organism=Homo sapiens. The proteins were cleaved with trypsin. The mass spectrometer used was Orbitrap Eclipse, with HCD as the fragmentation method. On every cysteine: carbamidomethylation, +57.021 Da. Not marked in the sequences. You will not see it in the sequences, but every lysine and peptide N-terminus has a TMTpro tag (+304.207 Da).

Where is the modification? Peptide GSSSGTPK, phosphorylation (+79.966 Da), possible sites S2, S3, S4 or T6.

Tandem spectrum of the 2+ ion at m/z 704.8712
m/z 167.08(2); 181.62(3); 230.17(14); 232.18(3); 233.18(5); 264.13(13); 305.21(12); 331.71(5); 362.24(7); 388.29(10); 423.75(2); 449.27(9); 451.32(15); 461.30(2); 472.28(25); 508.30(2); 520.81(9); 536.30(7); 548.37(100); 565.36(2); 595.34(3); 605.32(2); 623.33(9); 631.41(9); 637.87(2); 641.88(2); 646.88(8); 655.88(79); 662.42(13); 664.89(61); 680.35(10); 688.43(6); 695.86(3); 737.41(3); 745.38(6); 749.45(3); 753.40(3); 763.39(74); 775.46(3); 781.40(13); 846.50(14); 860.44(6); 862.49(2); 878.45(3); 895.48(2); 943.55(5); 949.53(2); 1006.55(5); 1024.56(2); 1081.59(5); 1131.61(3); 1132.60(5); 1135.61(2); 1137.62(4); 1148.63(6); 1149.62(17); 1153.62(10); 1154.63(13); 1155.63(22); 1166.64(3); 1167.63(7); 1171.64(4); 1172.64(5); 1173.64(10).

T6 is the modified position, so the peptide reads GSSSGT[+79.9663]PK. b4+ at 623.33 and b5+ at 680.35 can be matched with the modification on T6, but not with it on S4. A modification at T6 accounts for b3+ at 536.30, b4+ at 623.33 and b5+ at 680.35, whereas one at S3 does not. Judged by b2+ at 449.27, b4+ at 623.33 and b5+ at 680.35, the fit is to T6 and not to S2.

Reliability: 99%
Annotated peaks:
y2+ 548.37
p-H3PO4++ 655.88
b6-H3PO4+ 763.39
y1+ 451.32
intact tag 305.21
b5+ 680.35
b4+ 623.33
y3-H3PO4+ 631.41
b2+ 449.27
b1+ 362.24
b3+ 536.30
b7-H3PO4+ 860.44
y4-H3PO4+ 688.43
p-H2O++ 695.86
y5-H3PO4+ 775.46
a4+ 595.34
y6-H3PO4+ 862.49
y7-H3PO4+ 949.53
b4-H2O+ 605.32
a3+ 508.30